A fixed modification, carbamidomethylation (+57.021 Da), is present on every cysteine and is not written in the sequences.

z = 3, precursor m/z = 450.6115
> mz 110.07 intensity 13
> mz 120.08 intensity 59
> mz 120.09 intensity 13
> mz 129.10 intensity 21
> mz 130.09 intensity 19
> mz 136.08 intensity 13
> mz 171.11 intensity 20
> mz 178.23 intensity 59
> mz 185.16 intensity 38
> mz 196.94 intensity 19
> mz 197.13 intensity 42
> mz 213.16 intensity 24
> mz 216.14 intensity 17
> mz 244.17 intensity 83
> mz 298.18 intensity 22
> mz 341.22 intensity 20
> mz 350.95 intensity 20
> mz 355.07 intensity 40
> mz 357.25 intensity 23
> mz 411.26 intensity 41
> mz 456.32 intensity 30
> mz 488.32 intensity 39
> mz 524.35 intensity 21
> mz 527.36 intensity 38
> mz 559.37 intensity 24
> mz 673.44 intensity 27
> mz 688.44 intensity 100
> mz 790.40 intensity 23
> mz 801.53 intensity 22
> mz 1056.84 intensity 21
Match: TPVILNGQAVLPK
Probability correct: 99%
Formula: C62H108N16O17; Precursor error: +3.6 ppm; Explained intensity: 35%; Bond coverage: 7 of 12; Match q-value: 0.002; Stretches of unproven order: T1-V3, N6-Q8, P12-K13
Fragment assignments:
y2+ 244.17
y3+ 357.25
y4+ 456.32
y5+ 527.36
b3+ 298.18
b4+ 411.26
b5+ 524.35
y1-H2O+ 129.10
y1-NH3+ 130.09
a2+ 171.11
internal ILN 341.22

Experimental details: Protease: trypsin. Instrument: Orbitrap Fusion Lumos (fragmentation by HCD).